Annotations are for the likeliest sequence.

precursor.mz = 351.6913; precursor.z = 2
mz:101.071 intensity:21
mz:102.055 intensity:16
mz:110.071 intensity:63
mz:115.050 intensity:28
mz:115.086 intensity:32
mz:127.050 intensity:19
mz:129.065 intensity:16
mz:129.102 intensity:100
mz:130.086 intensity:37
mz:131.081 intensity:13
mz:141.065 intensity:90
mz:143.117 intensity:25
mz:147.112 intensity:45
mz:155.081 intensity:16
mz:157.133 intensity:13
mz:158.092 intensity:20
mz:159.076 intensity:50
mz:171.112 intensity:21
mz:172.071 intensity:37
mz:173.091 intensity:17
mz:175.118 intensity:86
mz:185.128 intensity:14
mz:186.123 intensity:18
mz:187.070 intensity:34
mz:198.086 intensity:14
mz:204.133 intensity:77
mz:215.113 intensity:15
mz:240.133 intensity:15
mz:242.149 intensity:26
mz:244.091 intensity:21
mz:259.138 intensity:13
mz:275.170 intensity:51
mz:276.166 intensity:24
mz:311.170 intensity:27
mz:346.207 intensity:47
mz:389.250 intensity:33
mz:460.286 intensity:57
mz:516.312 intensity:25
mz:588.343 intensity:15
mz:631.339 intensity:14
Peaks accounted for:
m/z 147.112: y1 +K
m/z 204.133: y2 +G
m/z 275.170: y3 +A
m/z 346.207: y4 +A
m/z 516.312: y6 +GL
m/z 631.339: y7 +D
m/z 187.070: b2 +AD
m/z 244.091: b3 +G
m/z 129.102: y1-H2O
m/z 130.086: y1-NH3
m/z 186.123: y2-H2O
m/z 159.076: a2
m/z 242.149: int GLA
Matches:
* ADGLAAGK [0.99]
Mods: none
Elemental formula: C29H51N9O11
Precursor mass error: -3.9 ppm
Matched intensity: 42%
Cleavages seen: 7 of 7
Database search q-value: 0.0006
Order taken from the database: none

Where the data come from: Protein digestion was performed with trypsin. How were the spectra acquired? On Q Exactive HF, using HCD.